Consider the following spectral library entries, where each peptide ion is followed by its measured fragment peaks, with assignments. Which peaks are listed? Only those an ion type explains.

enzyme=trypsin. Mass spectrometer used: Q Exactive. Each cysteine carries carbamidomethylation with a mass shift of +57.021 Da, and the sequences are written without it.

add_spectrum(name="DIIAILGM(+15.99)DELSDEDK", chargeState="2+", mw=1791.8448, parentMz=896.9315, peaks=[(130.086,26,"y1-NH3"),(147.113,105,"y1"),(157.133,86,"internal-IA-CO"),(185.129,313,"internal-IA"),(201.123,438,"a2"),(229.119,504,"b2"),(342.202,709,"b3"),(413.239,999,"b4"),(526.321,101,"b5"),(593.240,132,"y5"),(950.389,67,"y8"),(1023.528,25,"b10-CH4SO"),(1090.452,371,"y10-CH4SO"),(1154.452,514,"y10"),(1203.537,305,"y11-CH4SO"),(1267.534,236,"y11")])
Estimated probability: 99%